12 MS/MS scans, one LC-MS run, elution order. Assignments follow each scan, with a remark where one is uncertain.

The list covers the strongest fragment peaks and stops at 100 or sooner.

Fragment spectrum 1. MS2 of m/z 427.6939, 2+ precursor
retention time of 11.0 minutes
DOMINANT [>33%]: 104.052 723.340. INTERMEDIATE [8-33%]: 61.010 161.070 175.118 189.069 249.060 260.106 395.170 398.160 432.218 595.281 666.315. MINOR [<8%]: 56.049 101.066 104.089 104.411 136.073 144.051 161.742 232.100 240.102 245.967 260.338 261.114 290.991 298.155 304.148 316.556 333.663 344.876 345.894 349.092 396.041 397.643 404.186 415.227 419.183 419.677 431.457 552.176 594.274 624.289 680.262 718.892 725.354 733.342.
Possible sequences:
1. MGAYQER 0.98
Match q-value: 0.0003 | From protein: DUF106 domain-containing protein (HFX_2509, I3R7I1)
Fragment assignments: 104.05 is imm(M); 136.07 is imm(Y); 175.12 is y1; 189.07 is b2; 260.11 is b3; 333.66 is y5++; 419.18 is precursor-NH3++; 432.22 is y3; 595.28 is y4; 666.32 is y5; 680.26 is b6; 723.34 is y6

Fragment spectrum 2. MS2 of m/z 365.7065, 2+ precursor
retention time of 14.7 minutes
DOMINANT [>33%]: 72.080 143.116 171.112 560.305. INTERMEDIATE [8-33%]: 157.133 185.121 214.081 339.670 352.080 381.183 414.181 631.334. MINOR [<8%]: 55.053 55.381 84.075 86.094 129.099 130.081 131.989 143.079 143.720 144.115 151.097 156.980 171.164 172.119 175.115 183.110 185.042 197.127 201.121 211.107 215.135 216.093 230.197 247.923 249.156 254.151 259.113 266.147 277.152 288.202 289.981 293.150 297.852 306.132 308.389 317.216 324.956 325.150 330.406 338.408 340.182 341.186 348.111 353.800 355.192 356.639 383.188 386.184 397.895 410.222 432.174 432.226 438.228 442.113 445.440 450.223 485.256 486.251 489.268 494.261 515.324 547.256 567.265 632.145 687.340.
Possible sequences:
1. VAAGDLGK 0.80
2. none of these 0.20
Fragment assignments: 72.08 is imm(V); 86.09 is imm(L/I); 143.12 is a2; 171.11 is b2; 317.22 is y3; 489.27 is y5; 560.31 is y6; 631.33 is y7

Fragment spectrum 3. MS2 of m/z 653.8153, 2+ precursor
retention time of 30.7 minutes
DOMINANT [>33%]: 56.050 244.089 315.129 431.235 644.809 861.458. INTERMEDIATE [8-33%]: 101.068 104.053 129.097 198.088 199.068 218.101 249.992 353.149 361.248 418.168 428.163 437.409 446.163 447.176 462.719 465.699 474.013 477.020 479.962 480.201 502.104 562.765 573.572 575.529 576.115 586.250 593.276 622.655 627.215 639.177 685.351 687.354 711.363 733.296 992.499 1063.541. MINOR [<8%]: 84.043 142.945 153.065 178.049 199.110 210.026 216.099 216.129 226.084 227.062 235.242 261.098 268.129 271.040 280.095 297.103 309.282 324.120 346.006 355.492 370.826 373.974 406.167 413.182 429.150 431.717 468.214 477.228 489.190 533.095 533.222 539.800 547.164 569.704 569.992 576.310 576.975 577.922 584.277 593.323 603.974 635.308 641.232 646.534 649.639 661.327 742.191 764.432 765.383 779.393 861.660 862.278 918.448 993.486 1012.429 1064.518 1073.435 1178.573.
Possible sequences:
1. QDAMPTSTNTIK 0.90
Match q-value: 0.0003 | From protein: cytochrome-c oxidase (coxB, I3R3B9)
Fragment assignments: 84.04 is imm(Q-NH3); 104.05 is imm(M); 216.10 is a2; 226.08 is b2-H2O; 227.06 is b2-NH3; 244.09 is b2; 315.13 is b3; 361.25 is y3; 428.16 is b4-H2O; 429.15 is b4-NH3; 431.24 is y8++; 446.16 is b4; 644.81 is precursor-H2O++; 861.46 is y8; 992.50 is y9; 1063.54 is y10; 1178.57 is y11

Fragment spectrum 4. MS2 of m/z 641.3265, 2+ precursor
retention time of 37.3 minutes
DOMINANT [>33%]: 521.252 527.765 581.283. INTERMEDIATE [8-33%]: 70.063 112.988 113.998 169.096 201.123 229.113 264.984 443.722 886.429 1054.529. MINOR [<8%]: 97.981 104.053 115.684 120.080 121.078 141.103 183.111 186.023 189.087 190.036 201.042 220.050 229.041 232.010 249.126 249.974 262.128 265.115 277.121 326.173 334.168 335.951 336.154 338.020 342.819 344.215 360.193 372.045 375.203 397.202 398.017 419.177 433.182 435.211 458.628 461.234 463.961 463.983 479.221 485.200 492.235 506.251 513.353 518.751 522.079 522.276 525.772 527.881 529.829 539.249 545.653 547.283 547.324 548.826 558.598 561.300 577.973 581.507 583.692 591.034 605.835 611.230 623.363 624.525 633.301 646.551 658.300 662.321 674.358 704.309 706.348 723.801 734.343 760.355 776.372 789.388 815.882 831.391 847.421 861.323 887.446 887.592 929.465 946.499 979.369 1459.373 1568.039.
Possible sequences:
1. TSFVANTGEVTR 0.90
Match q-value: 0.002 | From protein: DNA gyrase subunit A (gyrA, I3R527)
Fragment assignments: 120.08 is imm(F); 189.09 is b2; 336.15 is b3; 506.25 is b5; 547.28 is y10++; 561.30 is y5; 760.36 is b8-H2O; 847.42 is y8; 929.47 is y9-NH3; 946.50 is y9

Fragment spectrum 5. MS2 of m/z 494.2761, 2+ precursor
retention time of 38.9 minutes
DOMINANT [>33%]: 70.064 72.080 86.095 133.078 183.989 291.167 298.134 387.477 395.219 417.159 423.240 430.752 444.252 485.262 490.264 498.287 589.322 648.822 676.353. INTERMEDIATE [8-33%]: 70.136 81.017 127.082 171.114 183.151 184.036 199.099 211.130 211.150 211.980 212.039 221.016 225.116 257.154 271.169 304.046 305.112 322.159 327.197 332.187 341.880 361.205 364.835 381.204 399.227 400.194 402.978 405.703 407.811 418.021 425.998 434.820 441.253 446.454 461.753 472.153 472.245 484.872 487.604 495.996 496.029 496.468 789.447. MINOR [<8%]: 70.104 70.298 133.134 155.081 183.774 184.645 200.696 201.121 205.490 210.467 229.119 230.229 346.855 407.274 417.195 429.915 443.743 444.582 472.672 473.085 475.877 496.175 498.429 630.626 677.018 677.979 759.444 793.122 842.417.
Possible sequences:
1. TPLSVESVR 0.85
2. none of these 0.15
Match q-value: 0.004 | From protein: Lipoprotein (HFX_1189, I3R3U2)
Fragment assignments: 70.06 is imm(P); 72.08 is imm(V); 86.10 is imm(L/I); 171.11 is a2; 257.15 is y2-NH3; 381.20 is b4-H2O; 395.22 is y7++; 399.23 is b4; 443.74 is y8++; 472.25 is y4-H2O; 485.26 is precursor-H2O++; 490.26 is y4; 498.29 is b5; 589.32 is y5; 676.35 is y6; 789.45 is y7

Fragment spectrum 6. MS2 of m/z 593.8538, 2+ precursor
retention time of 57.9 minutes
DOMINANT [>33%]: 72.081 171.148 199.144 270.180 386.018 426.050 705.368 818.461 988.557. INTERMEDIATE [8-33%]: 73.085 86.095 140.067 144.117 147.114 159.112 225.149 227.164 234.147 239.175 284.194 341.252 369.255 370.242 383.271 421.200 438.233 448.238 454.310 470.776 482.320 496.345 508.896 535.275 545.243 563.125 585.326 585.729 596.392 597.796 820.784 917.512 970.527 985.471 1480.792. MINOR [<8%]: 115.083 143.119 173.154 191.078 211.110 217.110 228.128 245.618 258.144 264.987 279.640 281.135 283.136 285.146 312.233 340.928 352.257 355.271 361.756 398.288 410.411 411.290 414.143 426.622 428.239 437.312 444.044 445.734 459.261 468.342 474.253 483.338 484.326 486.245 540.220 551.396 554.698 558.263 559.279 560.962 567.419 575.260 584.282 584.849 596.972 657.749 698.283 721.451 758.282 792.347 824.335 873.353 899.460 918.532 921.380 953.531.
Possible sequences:
1. VVAVLIGSDVSK 0.99
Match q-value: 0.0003 | From protein: Electron transfer flavoprotein alpha subunit (etfA1, I3R858)
Fragment assignments: 72.08 is imm(V); 86.10 is imm(L/I); 147.11 is y1; 171.15 is a2; 199.14 is b2; 234.15 is y2; 258.14 is int. IGS; 270.18 is b3; 284.19 is int. AVL; 341.25 is a4; 369.26 is b4; 448.24 is y4; 459.26 is y9++; 535.28 is y5; 575.26 is y6-NH3; 584.85 is precursor-H2O++; 705.37 is y7; 721.45 is b8-H2O; 818.46 is y8; 988.56 is y10

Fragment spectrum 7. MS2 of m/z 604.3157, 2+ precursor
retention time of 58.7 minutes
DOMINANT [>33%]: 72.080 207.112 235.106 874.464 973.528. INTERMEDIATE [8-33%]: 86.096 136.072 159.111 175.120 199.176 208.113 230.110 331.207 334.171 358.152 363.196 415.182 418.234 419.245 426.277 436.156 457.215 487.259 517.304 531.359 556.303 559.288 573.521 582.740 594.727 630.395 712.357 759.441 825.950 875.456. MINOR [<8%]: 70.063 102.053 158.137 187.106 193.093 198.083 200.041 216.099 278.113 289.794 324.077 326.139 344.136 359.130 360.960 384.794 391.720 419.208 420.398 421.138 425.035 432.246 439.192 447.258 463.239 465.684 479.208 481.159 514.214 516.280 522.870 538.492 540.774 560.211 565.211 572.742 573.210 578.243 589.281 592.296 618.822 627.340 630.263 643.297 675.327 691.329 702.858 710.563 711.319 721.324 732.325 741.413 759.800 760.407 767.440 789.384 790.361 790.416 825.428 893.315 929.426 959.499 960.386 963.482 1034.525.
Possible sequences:
1. AYVDEIVSGVR 0.99
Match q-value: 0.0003 | From protein: Phosphoenolpyruvate synthase (pps1, I3R2P5)
Fragment assignments: 72.08 is imm(V); 86.10 is imm(L/I); 102.05 is imm(E); 159.11 is int. VS-CO; 175.12 is y1; 187.11 is int. VS; 207.11 is a2; 235.11 is b2; 331.21 is y3; 334.17 is b3; 418.23 is y4; 517.30 is y5; 578.24 is b5; 630.40 is y6; 691.33 is b6; 741.41 is y7-H2O; 759.44 is y7; 874.46 is y8; 973.53 is y9

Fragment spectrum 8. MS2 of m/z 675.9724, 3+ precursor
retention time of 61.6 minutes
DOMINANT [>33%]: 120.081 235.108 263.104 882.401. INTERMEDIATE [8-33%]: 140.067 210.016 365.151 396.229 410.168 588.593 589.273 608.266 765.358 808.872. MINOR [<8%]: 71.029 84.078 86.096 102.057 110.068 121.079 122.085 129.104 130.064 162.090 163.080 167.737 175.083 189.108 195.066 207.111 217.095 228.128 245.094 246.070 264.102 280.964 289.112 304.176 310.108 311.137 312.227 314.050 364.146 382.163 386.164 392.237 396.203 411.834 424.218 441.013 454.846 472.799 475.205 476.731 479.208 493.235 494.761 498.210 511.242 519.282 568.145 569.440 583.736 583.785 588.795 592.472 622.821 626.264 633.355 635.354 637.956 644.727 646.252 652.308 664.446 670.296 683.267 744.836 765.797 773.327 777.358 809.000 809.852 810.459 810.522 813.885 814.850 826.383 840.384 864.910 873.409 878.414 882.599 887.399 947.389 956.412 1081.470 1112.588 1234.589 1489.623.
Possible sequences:
1. DFFSGETNHITGSDLEEK 0.90
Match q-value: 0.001 | From protein: Small ribosomal subunit protein uS13 (rps13P, I3R8A9)
Fragment assignments: 86.10 is imm(L/I); 110.07 is imm(H); 120.08 is imm(F); 235.11 is a2; 245.09 is b2-H2O; 263.10 is b2; 410.17 is b3; 670.30 is precursor-NH3+++; 683.27 is b6; 765.36 is y14++; 777.36 is y7; 808.87 is y15++; 873.41 is y16-H2O++; 878.41 is y8; 882.40 is y16++

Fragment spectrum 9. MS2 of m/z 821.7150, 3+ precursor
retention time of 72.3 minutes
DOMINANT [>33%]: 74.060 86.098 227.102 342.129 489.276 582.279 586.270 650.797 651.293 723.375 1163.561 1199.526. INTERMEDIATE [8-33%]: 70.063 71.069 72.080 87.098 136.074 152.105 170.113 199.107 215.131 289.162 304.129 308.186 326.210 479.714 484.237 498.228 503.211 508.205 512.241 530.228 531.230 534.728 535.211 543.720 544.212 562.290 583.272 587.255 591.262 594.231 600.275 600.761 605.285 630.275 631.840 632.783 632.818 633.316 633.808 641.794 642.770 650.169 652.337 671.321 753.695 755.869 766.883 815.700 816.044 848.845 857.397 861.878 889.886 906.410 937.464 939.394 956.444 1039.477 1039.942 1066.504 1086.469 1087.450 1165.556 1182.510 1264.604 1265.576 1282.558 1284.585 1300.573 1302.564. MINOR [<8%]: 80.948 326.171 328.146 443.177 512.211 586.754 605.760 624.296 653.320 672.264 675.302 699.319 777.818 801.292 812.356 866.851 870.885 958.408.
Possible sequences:
1. EGVTFHNGDELTPEDVAYSINR 0.90
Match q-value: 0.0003 | From protein: ABC-type dipeptide/oligopeptide/nickel transport system, substrate binding protein (dppA, I3R7C1)
Fragment assignments: 70.06 is imm(P); 72.08 is imm(V); 74.06 is imm(T); 86.10 is imm(L/I); 136.07 is imm(Y); 199.11 is int. TP; 227.10 is int. PE; 289.16 is y2; 342.13 is int. PED; 443.18 is int. TPED; 489.28 is y4; 534.73 is b10-H2O++; 535.21 is b10-NH3++; 543.72 is b10++; 582.28 is y10++; 591.26 is b11-H2O++; 600.28 is b11++; 624.30 is y11-NH3++; 632.82 is y11++; 641.79 is b12-H2O++; 650.80 is b12++; 651.29 is b12++ 13C; 652.34 is y5; 671.32 is b6; 699.32 is b13++; 723.38 is y6; 812.36 is b15-H2O++; 815.70 is precursor-H2O+++; 816.04 is precursor-NH3+++; 861.88 is b16-H2O++; 870.89 is b16++; 906.41 is b17++; 937.46 is y8; 939.39 is b9-H2O; 956.44 is y17-H2O++; 1066.50 is y9; 1086.47 is b10; 1163.56 is y10; 1182.51 is b11-NH3; 1199.53 is b11; 1264.60 is y11; 1282.56 is b12-H2O; 1300.57 is b12

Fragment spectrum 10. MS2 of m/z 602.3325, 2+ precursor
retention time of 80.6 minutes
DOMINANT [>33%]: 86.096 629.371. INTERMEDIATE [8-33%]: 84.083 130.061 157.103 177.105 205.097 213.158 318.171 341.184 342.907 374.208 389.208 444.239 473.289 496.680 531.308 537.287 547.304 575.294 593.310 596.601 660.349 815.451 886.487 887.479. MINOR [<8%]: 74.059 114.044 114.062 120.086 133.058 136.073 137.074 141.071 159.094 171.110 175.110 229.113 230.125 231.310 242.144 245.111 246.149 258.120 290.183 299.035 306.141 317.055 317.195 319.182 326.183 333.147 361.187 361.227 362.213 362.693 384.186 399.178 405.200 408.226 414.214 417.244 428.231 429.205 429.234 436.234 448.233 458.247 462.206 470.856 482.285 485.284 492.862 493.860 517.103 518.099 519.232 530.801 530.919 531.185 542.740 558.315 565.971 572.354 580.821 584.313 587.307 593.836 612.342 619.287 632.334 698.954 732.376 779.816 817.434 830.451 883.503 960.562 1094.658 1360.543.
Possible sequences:
1. FGIAWGVVGAAR 0.99
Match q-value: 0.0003 | From protein: glutaryl-CoA dehydrogenase (ETF) (acd_1, I3R142)
Fragment assignments: 86.10 is imm(L/I); 159.09 is imm(W); 177.11 is a2; 205.10 is b2; 290.18 is a3; 317.20 is y3; 374.21 is y4; 408.23 is y8++; 414.21 is int. AWGV; 428.23 is int. GIAW; 473.29 is y5; 547.30 is a5; 572.35 is y6; 575.29 is b5; 612.34 is y7-NH3; 629.37 is y7; 815.45 is y8; 830.45 is b8; 886.49 is y9; 887.48 is b9

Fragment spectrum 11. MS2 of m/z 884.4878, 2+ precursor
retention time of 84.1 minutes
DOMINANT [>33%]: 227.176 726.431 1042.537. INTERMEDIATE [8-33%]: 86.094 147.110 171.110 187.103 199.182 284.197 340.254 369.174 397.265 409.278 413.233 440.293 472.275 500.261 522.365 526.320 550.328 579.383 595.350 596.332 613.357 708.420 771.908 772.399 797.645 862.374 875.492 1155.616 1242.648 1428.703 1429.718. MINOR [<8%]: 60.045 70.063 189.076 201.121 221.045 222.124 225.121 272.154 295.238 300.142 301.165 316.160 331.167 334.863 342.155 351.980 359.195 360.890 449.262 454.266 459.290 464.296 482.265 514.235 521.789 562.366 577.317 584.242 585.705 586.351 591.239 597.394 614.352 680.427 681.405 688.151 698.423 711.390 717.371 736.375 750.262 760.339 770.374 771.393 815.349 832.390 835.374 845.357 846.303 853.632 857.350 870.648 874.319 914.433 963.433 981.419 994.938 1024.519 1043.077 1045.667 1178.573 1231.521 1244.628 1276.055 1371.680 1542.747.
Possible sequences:
1. LLIGESIPLDEEQALK 0.99
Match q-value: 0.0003 | From protein: Cation efflux protein (cat, I3R180)
Fragment assignments: 60.05 is imm(S); 70.06 is imm(P); 86.09 is imm(L/I); 147.11 is y1; 171.11 is int. IG; 199.18 is a2; 201.12 is int. SI; 227.18 is b2; 284.20 is int. LIG; 340.25 is b3; 413.23 is int. LIGE; 459.29 is y4; 526.32 is b5; 595.35 is b6-H2O; 613.36 is b6; 708.42 is b7-H2O; 717.37 is y6; 726.43 is b7; 771.39 is y14++; 832.39 is y7; 875.49 is precursor-H2O++; 1024.52 is y9-H2O; 1042.54 is y9; 1155.62 is y10; 1242.65 is y11; 1371.68 is y12; 1428.70 is y13; 1429.72 is y13 13C

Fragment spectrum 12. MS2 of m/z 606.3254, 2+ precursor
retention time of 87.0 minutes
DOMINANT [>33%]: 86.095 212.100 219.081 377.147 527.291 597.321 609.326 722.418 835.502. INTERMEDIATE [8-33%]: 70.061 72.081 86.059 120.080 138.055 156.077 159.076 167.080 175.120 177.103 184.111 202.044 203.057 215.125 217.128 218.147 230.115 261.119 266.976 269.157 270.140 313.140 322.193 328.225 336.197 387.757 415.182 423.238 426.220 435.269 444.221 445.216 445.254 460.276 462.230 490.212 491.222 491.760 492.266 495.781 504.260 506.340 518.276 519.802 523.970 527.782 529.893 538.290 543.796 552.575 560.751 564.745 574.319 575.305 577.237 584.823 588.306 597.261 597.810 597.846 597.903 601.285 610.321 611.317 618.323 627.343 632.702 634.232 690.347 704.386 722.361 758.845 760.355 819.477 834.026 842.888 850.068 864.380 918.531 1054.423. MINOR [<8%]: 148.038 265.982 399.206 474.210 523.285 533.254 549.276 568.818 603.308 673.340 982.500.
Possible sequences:
1. GTAM[Oxidation]ILSSLFR 0.99
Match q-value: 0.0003 | From protein: Alpha/beta hydrolase (hydD, I3R523)
Fragment assignments: 86.10 is imm(L/I); 120.08 is imm(F); 159.08 is b2; 175.12 is y1; 212.10 is b3-H2O; 230.12 is b3; 322.19 is y2; 377.15 is b4; 435.27 is y3; 518.28 is y9-H2O++; 527.29 is y9++; 568.82 is y10-H2O++; 597.32 is precursor-H2O++; 597.81 is precursor-NH3++; 603.31 is b6; 609.33 is y5; 690.35 is b7; 722.42 is y6; 835.50 is y7

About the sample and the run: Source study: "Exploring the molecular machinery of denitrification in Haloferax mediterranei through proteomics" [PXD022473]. Sample source (organism): Haloferax mediterranei ATCC 33500. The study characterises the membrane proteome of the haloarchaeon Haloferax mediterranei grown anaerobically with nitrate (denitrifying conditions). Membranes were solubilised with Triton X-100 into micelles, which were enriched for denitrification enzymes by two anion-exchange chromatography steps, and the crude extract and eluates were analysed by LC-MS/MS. Membrane pellet solubilised with Triton X-100, enriched by DEAE-Sepharose then Q-Sepharose; TCA precipitation, reduction, alkylation, trypsin in-solution digestion, C18 desalting; Agilent 1290 LC with AdvanceBio peptide mapping column, 6550 QTOF, positive ESI, Auto MS/MS top 20. Experimental condition: strain: R-4 (ATCC 33500); material: membrane fraction (detergent micelles); genotype: wild type; treatment: anaerobic with 50 mM nitrate (denitrifying); time: 6 days anaerobic incubation; medium: 20% salt water with 0.5% yeast extract; extract: Triton X-100 solubilised membrane proteins; method: reversed-phase peptide LC, positive ESI QTOF, Auto MS/MS. The protease here was trypsin. Ion dissociation was performed by CID.